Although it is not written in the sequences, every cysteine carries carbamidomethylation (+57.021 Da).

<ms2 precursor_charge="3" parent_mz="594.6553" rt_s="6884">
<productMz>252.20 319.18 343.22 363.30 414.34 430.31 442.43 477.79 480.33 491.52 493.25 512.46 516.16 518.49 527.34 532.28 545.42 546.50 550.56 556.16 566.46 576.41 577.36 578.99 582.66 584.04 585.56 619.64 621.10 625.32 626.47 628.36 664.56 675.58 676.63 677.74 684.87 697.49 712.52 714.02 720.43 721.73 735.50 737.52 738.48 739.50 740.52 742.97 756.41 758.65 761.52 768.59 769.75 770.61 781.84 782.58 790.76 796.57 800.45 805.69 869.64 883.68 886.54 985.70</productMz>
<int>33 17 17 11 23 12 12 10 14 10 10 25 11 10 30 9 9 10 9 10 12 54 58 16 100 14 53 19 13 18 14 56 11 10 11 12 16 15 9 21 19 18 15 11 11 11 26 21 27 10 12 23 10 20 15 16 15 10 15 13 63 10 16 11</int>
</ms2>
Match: SNSQAIQAIENVLATSK[Label:13C(6)15N(2)], probability 99%
Mods: a heavy SILAC label on K17
Formula: C68[13C]6H128N20[15N]2O28
Calculated monoisotopic mass: 1780.9410 Da
Matched intensity: 24%
Protein match: Pyridoxamine 5'-phosphate oxidase N-terminal domain-containing protein (NWMN_2282, A0A0H3KET0)
Residues: 2-18
Protein's organism: Staphylococcus aureus
Precursor neutral mass: 1780.944 Da
Stretches of unproven order: S1-A8, T15-K17
Annotated peaks:
y8: 869.64
b12++: 628.36
y5: 527.34
y7: 740.52
y4: 414.34
b14++: 720.43
y3: 343.22
b11++: 578.99
b13++: 684.87
b8: 800.45
y6: 626.47

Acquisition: Taxonomy: Staphylococcus aureus subsp. aureus str. Newman. Peptides were generated by digestion with trypsin. Fragmentation mode: CID. Fragment m/z values are accurate only to about 0.5.